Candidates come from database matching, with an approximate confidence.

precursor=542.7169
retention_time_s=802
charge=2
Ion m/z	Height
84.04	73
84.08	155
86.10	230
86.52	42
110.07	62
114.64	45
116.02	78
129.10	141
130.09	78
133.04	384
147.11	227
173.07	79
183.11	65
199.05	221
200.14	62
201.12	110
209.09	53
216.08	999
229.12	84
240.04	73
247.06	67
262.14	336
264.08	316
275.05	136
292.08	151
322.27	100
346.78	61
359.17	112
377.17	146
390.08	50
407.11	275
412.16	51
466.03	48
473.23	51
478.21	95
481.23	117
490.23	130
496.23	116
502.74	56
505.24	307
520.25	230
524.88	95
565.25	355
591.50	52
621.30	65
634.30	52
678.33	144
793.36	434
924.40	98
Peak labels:
147.11: y1
262.14: y2
377.17: y3
478.21: y4
565.25: y5
678.33: y6
793.36: y7
924.40: y8
292.08: b2
407.11: b3
129.10: y1-H2O
130.09: y1-NH3
133.04: a1
264.08: a2
183.11: int(LS-H2O)
201.12: int(LS)
229.12: int(DL)
84.08: Imm-K-NH3
86.10: Imm-L/I
Call: C[Carbamidomethyl]MDLSTDDK (99%)
Modifications: carbamidomethylation on C1 | Calculated monoisotopic mass: 1083.4213 Da | Intensity explained: 51% | Backbone bonds with an ion: 8 of 8 | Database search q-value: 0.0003 | Measured neutral mass: 1083.419 Da | Order not fixed by the main ion series: none

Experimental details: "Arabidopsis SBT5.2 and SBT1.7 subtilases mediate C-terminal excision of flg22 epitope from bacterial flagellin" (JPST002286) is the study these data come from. Protein digestion was performed with trypsin. Acquisition: HCD on Q Exactive.